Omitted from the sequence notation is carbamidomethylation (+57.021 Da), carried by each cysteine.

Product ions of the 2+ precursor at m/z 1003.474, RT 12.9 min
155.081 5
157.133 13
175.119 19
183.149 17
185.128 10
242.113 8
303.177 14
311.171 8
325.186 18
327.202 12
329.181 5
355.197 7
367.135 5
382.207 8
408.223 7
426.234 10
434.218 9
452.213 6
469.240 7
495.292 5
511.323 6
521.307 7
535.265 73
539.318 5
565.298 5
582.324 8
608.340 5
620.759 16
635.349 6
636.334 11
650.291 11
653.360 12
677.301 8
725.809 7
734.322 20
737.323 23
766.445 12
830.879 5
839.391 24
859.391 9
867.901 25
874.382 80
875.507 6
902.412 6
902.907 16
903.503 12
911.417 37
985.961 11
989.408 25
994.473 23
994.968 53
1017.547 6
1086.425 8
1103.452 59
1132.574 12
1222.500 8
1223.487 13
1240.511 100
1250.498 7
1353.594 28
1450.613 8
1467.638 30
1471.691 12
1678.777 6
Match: ALSGPINIHNDHSDTMGAR
Confidence: 0.99
Mods: none | Molecular formula: C82H132N28O29S | Share of listed intensity explained: 91% | Bonds covered: 16 of 18 | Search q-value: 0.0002 | Protein's organism: Acetivibrio thermocellus | Stretches of unproven order: A1-L2, G17-A18
Assigned peaks:
155.081 5 GP internal
157.133 13 a(2)
175.119 19 y(1)
183.149 17 unassigned
185.128 10 b(2)
242.113 8 SGP internal
303.177 14 y(3)
311.171 8 b(4)-H2O
325.186 18 PIN internal
327.202 12 unassigned
329.181 5 b(4)
355.197 7 LSGP internal
367.135 5 HND internal
382.207 8 GPIN internal
408.223 7 b(5)-H2O
426.234 10 b(5)
434.218 9 y(4)
452.213 6 unassigned
469.240 7 unassigned
495.292 5 unassigned
511.323 6 a(6)
521.307 7 b(6)-H2O
535.265 73 y(5)
539.318 5 b(6)
565.298 5 unassigned
582.324 8 unassigned
608.340 5 unassigned
620.759 16 y(11)(2+)
635.349 6 b(7)-H2O
636.334 11 b(7)-NH3
650.291 11 y(6)
653.360 12 b(7)
677.301 8 y(12)(2+)
725.809 7 y(13)-NH3(2+)
734.322 20 y(13)(2+)
737.323 23 y(7)
766.445 12 b(8)
830.879 5 y(15)-NH3(2+)
839.391 24 y(15)(2+)
859.391 9 y(16)-NH3(2+)
867.901 25 y(16)(2+)
874.382 80 y(8)
875.507 6 a(9)
902.412 6 y(17)-H2O(2+)
902.907 16 y(17)-NH3(2+)
903.503 12 b(9)
911.417 37 y(17)(2+)
985.961 11 unassigned
989.408 25 y(9)
994.473 23 parent-H2O(2+)
994.968 53 parent-NH3(2+)
1017.547 6 b(10)
1086.425 8 y(10)-NH3
1103.452 59 y(10)
1132.574 12 b(11)
1222.500 8 y(11)-H2O
1223.487 13 y(11)-NH3
1240.511 100 y(11)
1250.498 7 unassigned
1353.594 28 y(12)
1450.613 8 y(13)-NH3
1467.638 30 y(13)
1471.691 12 b(14)
1678.777 6 unassigned

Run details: Conditions of this sample: organism: SEM1b microbial consortium (Ruminiclostridium thermocellum, Coprothermobacter proteolyticus, Methanothermobacter thermautotrophicus and others); material: cells from culture; medium: spruce cellulose medium; time: 18 h. The digesting enzyme was trypsin. Acquisition details: instrument Q Exactive, fragmentation HCD.